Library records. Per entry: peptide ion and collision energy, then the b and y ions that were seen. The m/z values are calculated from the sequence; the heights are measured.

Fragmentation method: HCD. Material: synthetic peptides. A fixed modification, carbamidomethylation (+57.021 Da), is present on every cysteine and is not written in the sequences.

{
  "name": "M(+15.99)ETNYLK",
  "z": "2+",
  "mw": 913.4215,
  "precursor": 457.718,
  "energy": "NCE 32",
  "peak_list": [[147.1128, 999, "y1"], [260.1969, 465, "y2"], [277.0853, 165, "b2"], [319.6790, 11, "y5²⁺"], [378.1329, 46, "b3"], [423.2602, 247, "y3"], [492.1759, 85, "b4"], [537.3031, 224, "y4"], [638.3508, 636, "y5"], [655.2392, 125, "b5"], [767.3934, 230, "y6"]]
}

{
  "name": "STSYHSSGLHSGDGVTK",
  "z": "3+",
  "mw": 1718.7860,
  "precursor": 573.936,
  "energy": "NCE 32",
  "peak_list": [[147.1128, 768, "y1"], [189.0870, 436, "b2"], [248.1605, 430, "y2"], [400.6985, 825, "y8²⁺"], [572.7833, 572, "y12²⁺"], [576.2988, 228, "y6"], [641.3127, 986, "y13²⁺"], [658.7787, 178, "b13²⁺"], [663.3308, 999, "y7"], [687.2895, 800, "b14²⁺"], [722.8444, 833, "y14²⁺"], [736.8237, 340, "b15²⁺"], [766.3604, 720, "y15²⁺"], [800.3897, 212, "y8"], [807.3268, 289, "b8"], [920.4108, 634, "b9"], [970.4952, 233, "y10"]]
}

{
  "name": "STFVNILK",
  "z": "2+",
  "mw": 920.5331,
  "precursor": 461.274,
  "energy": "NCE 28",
  "peak_list": [[147.1128, 79, "y1"], [189.0870, 325, "b2"], [260.1969, 71, "y2"], [336.1554, 23, "b3"], [367.2340, 122, "y6²⁺"], [373.2809, 33, "y3"], [417.7578, 43, "y7²⁺"], [435.2238, 10, "b4"], [487.3239, 204, "y4"], [549.2667, 3, "b5"], [586.3923, 383, "y5"], [662.3508, 13, "b6"], [733.4607, 999, "y6"], [775.4349, 2, "b7"], [834.5084, 37, "y7"]]
}

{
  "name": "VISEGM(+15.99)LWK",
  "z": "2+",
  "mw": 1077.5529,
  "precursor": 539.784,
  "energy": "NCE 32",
  "peak_list": [[147.1128, 45, "y1"], [213.1598, 285, "b2"], [300.1918, 24, "b3"], [333.1921, 142, "y2"], [433.7075, 9, "y7²⁺"], [446.2762, 61, "y3"], [490.2495, 9, "y8²⁺"], [593.3116, 12, "y4"], [650.3331, 146, "y5"], [746.3753, 6, "b7"], [779.3756, 82, "y6"], [866.4077, 999, "y7"], [979.4918, 82, "y8"]]
}

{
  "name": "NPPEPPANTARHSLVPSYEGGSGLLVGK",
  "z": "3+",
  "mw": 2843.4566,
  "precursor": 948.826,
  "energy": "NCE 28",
  "peak_list": [[147.1128, 120, "y1"], [204.1343, 366, "y2"], [212.1030, 362, "b2"], [303.2027, 210, "y3"], [309.1557, 170, "b3"], [416.2867, 159, "y4"], [438.1983, 262, "b4"], [529.3708, 41, "y5"], [586.3923, 50, "y6"], [632.3326, 215, "y13²⁺"], [741.8760, 103, "b14²⁺"], [787.4672, 166, "y9"], [916.5098, 99, "y10"], [1029.5056, 52, "b19²⁺"], [1079.5731, 65, "y11"], [1086.5271, 49, "b21²⁺"], [1155.6136, 131, "y23²⁺"], [1158.5538, 184, "b23²⁺"], [1166.6052, 150, "y12"], [1204.1400, 999, "y24²⁺"], [1215.0958, 140, "b24²⁺"], [1263.6580, 779, "y13"], [1268.6614, 92, "y25²⁺"], [1271.6378, 49, "b25²⁺"], [1317.1877, 522, "y26²⁺"], [1362.7263, 45, "y14"], [1581.8132, 48, "b15"]]
}

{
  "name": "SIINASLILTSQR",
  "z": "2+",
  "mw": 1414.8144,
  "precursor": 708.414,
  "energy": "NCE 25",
  "peak_list": [[175.1190, 63, "y1"], [201.1234, 467, "b2"], [303.1775, 38, "y2"], [314.2074, 200, "b3"], [390.2096, 243, "y3"], [428.2504, 90, "b4"], [491.2572, 474, "y4"], [499.2875, 329, "b5"], [586.3195, 262, "b6"], [604.3413, 709, "y5"], [608.3564, 176, "y11²⁺"], [699.4036, 195, "b7"], [717.4254, 772, "y6"], [812.4876, 45, "b8"], [830.5094, 342, "y7"], [917.5414, 999, "y8"], [988.5786, 439, "y9"], [1102.6215, 698, "y10"], [1215.7056, 266, "y11"]]
}

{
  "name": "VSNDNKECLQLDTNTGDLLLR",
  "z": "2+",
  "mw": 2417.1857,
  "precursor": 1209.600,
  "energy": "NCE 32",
  "peak_list": [[175.1190, 390, "y1"], [288.2030, 178, "y2"], [401.2871, 148, "y3"], [416.1776, 101, "b4"], [514.3712, 655, "y4"], [686.4196, 185, "y6"], [787.3581, 263, "b7"], [901.5101, 222, "y8"], [947.3887, 167, "b8"], [1002.5579, 999, "y9"], [1060.4728, 139, "b9"], [1117.5848, 527, "y10"], [1230.6688, 640, "y11"], [1358.7274, 604, "y12"], [1471.8115, 240, "y13"], [1631.8422, 377, "y14"], [1760.8848, 284, "y15"]]
}

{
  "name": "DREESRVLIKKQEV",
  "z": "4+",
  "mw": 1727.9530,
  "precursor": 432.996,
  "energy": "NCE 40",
  "peak_list": [[118.0863, 265, "y1"], [258.4561, 23, "b6³⁺"], [272.1353, 88, "b2"], [375.1874, 24, "y3"], [387.1805, 999, "b6²⁺"], [401.1779, 90, "b3"], [436.7147, 491, "b7²⁺"], [452.2649, 78, "b11³⁺"], [493.2567, 668, "b8²⁺"], [494.9511, 123, "b12³⁺"], [503.2824, 75, "y4"], [530.2205, 231, "b4"], [537.9653, 53, "b13³⁺"], [549.7988, 222, "b9²⁺"], [613.8462, 289, "b10²⁺"], [617.2526, 35, "b5"], [631.3774, 51, "y5"], [677.8937, 98, "b11²⁺"], [985.5061, 14, "b8"], [1098.5902, 11, "b9"]]
}

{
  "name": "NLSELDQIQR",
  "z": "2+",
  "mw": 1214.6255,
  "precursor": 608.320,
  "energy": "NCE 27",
  "peak_list": [[175.1190, 87, "y1"], [228.1343, 547, "b2"], [303.1775, 114, "y2"], [315.1663, 90, "b3"], [386.7192, 14, "y6²⁺"], [416.2616, 71, "y3"], [444.2089, 51, "b4"], [451.2405, 5, "y7²⁺"], [494.7565, 28, "y8²⁺"], [544.3202, 141, "y4"], [551.2986, 29, "y9²⁺"], [557.2930, 23, "b5"], [659.3471, 298, "y5"], [672.3199, 12, "b6"], [772.4312, 279, "y6"], [800.3785, 11, "b7"], [901.4738, 264, "y7"], [913.4625, 11, "b8"], [988.5058, 999, "y8"], [1041.5211, 2, "b9"], [1101.5898, 6, "y9"]]
}

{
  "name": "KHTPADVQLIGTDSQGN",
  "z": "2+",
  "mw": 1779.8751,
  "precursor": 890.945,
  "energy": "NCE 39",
  "peak_list": [[133.0608, 747, "y1"], [190.0822, 299, "y2"], [266.1612, 999, "b2"], [318.1408, 203, "y3"], [367.2088, 727, "b3"], [405.1729, 107, "y4"], [439.2299, 363, "b8²⁺"], [495.7720, 250, "b9²⁺"], [535.2987, 132, "b5"], [552.3140, 80, "b10²⁺"], [650.3256, 372, "b6"], [732.3781, 88, "b14²⁺"], [749.3940, 365, "b7"], [877.4526, 760, "b8"], [990.5367, 559, "b9"], [1103.6207, 253, "b10"], [1160.6422, 95, "b11"]]
}

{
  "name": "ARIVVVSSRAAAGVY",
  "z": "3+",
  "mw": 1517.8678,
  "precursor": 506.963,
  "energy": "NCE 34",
  "peak_list": [[182.0812, 762, "y1"], [228.1455, 23, "b2"], [270.1868, 5, "b5²⁺"], [281.1496, 18, "y2"], [440.2980, 18, "b4"], [484.8036, 43, "b9²⁺"], [520.3222, 10, "b10²⁺"], [539.3664, 38, "b5"], [555.8408, 51, "b11²⁺"], [591.3593, 68, "b12²⁺"], [619.8701, 999, "b13²⁺"], [638.4348, 17, "b6"], [669.4042, 440, "b14²⁺"], [881.4476, 15, "y9"], [1238.7328, 9, "b13"]]
}